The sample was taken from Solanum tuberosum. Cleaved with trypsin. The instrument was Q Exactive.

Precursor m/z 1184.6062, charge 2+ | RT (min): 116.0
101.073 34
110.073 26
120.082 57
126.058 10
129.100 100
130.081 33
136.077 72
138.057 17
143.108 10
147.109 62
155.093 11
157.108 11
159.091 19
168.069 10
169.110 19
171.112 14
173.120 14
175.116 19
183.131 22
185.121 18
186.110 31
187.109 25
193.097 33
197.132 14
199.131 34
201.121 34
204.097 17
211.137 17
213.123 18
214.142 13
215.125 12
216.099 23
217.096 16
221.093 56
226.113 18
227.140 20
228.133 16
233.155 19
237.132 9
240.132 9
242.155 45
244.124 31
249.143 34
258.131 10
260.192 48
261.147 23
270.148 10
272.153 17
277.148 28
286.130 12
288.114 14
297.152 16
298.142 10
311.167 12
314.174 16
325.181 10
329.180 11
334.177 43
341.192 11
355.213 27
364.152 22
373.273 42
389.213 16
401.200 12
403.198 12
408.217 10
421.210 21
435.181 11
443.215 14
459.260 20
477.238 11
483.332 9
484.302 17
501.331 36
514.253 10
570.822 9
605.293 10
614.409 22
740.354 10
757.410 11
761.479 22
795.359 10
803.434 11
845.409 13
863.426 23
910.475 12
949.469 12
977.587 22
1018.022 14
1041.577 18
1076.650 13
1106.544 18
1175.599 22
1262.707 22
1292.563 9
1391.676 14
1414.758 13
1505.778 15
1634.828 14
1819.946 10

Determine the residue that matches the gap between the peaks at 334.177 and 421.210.
Observed 87.033, residue mass 87.032, matched to serine (S).

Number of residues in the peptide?
Length: 21 residues.

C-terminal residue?
Lysine [K].

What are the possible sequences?
GYLSQGKENEGEVSEFLQLIK
Confidence: confident

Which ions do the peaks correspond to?
260.192 y2
501.331 y4
761.479 y6
1076.650 y9
1262.707 y11
1505.778 y13
1634.828 y14
1819.946 y16
910.475 y16(2+)
1018.022 y18(2+)
221.093 b2
334.177 b3
421.210 b4
863.426 b8
1292.563 b12
483.332 y4-18
403.198 b4-18
845.409 b8-18
795.359 b15-18(2+)
193.097 a2
1175.599 prec-18(2+)
329.180 int. LSQ
364.152 int. SEF
477.238 int. SEFL
120.082 immonium F
136.077 immonium Y

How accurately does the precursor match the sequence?
By calculation the m/z is 1184.6052, which means an error of +0.9 ppm.

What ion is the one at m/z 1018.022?
The m/z 1018.022 peak is y18(2+), meaning the last 18 residues (SQGKENEGEVSEFLQLIK), charge 2+.